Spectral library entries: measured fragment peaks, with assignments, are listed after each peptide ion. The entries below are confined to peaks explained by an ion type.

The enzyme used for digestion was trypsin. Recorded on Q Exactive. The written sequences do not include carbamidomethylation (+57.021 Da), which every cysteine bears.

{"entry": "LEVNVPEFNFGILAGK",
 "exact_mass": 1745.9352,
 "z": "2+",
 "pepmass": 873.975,
 "mz": [243.133, 214.118, 1192.633, 215.139, 456.243, 342.200, 227.102, 275.170, 388.253, 204.134, 488.212, 343.160, 374.169, 325.148, 819.462, 313.186, 558.359, 129.102, 262.118, 120.081, 692.299, 199.107, 705.419, 147.112, 555.310, 501.338, 635.280, 439.216, 319.137, 102.055, 185.128, 197.127],
 "y": [999, 581, 463, 332, 193, 182, 178, 162, 154, 152, 139, 134, 119, 109, 86, 80, 74, 71, 66, 64, 58, 55, 53, 52, 51, 50, 42, 42, 42, 35, 33, 33],
 "ion": ["b2", "internal VN", "y11", "a2", "b4", "b3", "internal PE", "y3", "y4", "y2", "internal PEFN", "internal EVN", "internal PEF", "internal EVN-H2O", "y8", "internal VNV", "y6", "y1-H2O", "internal FN", "imm(F)", "internal PEFNFG", "internal PE-CO", "y7", "y1", "b5", "y5", "internal PEFNF", "b4-NH3", "internal NFG", "imm(E)", "internal LA", "internal VP"]}
ID confidence: confident

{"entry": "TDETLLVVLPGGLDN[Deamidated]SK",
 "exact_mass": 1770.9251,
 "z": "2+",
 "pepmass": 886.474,
 "mz": [788.380, 555.242, 1000.535, 901.464, 440.214, 1099.603, 429.162, 346.125, 770.371, 234.145, 655.334, 542.246, 217.082, 560.258, 1212.682, 349.173, 129.101, 328.115, 447.173, 673.341, 183.150, 155.082, 211.145, 147.113, 464.200, 691.327, 215.140, 772.408, 325.188, 310.213, 459.210, 883.456, 213.087, 212.103, 130.087, 245.078, 754.399, 231.098, 213.160],
 "y": [999, 686, 282, 259, 222, 187, 184, 158, 155, 139, 128, 127, 124, 117, 111, 106, 86, 85, 84, 81, 76, 72, 67, 67, 67, 63, 62, 60, 55, 55, 47, 45, 43, 42, 40, 39, 38, 33, 31],
 "ion": ["y8", "internal PGGLDN[Deamidated]", "y10", "y9", "internal PGGLD", "y11", "b4-H2O", "b3", "y8-H2O", "y2", "b6-H2O", "b5-H2O", "b2", "b5", "y12", "y3", "y1-H2O", "b3-H2O", "b4", "b6", "internal LP-CO", "internal PG", "internal LP", "y1", "y4", "y7", "internal TL", "b7", "internal LPGG", "internal VLP", "internal DETL", "y9-H2O", "internal ET-H2O", "internal PGG", "y1-NH3", "internal DE", "b7-H2O", "internal ET", "internal LV"]}
ID confidence: confident

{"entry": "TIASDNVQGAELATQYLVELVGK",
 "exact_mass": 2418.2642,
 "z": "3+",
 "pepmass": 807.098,
 "mz": [187.144, 215.139, 920.543, 204.134, 644.400, 757.482, 1149.647, 1086.498, 186.124, 1220.684, 545.330, 416.286, 758.421, 240.098, 258.110, 342.204, 303.202, 455.285, 527.318, 415.216, 317.110, 388.148, 393.174],
 "y": [999, 728, 688, 477, 421, 377, 364, 239, 238, 201, 165, 159, 150, 125, 124, 119, 114, 100, 99, 94, 83, 78, 74],
 "ion": ["a2", "b2", "y8", "y2", "y6", "y7", "y10", "b11", "y2-H2O", "y11", "y5", "y4", "y14-H2O^2", "internal GAE-H2O", "internal GAE", "internal LVE", "y3", "internal LVEL", "y5-H2O", "internal ELAT", "internal SDN", "internal ASDN", "internal TQY"]}
ID confidence: confident

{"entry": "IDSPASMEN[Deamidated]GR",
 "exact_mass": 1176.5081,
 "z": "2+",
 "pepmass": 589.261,
 "mz": [232.140, 175.118, 862.369, 694.279, 765.319, 347.167, 949.401, 201.123, 476.207, 1064.419, 607.248, 256.129, 158.092, 238.118, 112.087, 316.149],
 "y": [999, 553, 538, 494, 481, 258, 204, 169, 158, 133, 126, 89, 83, 77, 75, 50],
 "ion": ["y2", "y1", "y8", "y6", "y7", "y3", "y9", "a2", "y4", "y10", "y5", "internal SPA", "y1-NH3", "internal SPA-H2O", "imm(R-NH3)", "b3"]}
ID confidence: confident

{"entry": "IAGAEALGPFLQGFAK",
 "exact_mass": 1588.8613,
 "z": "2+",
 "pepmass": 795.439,
 "mz": [964.525, 242.150, 907.504, 329.146, 185.129, 422.241, 1077.604, 157.134, 129.066, 201.088, 550.300, 258.108, 513.268, 1148.645, 663.381, 200.103, 155.082, 533.272, 285.192, 313.188, 485.274, 120.081, 272.124, 101.070, 442.229, 218.151, 217.134, 268.166, 147.113, 245.129, 129.103, 543.293, 424.219, 102.056, 486.271, 414.234, 365.218, 173.092, 127.087, 339.201],
 "y": [999, 461, 454, 354, 302, 299, 278, 259, 216, 213, 213, 176, 172, 159, 159, 157, 153, 133, 129, 120, 115, 110, 106, 106, 104, 102, 95, 93, 93, 92, 90, 84, 72, 65, 64, 58, 52, 40, 36, 30],
 "ion": ["y9", "b3", "y8", "internal AGAE", "b2", "y4", "y10", "a2", "internal AG", "internal AE", "y5", "internal GAE", "b6", "y11", "y6", "internal AGA", "internal GP", "y5-NH3", "a4", "b4", "a6", "imm(F)", "internal AEA", "imm(Q)", "b5", "y2", "internal PF-CO", "internal LGP", "y1", "internal PF", "y1-H2O", "internal PFLQG", "b5-H2O", "imm(E)", "internal PFLQ", "a5", "y3", "internal AE-CO", "internal GP-CO", "internal ALGP"]}
ID confidence: confident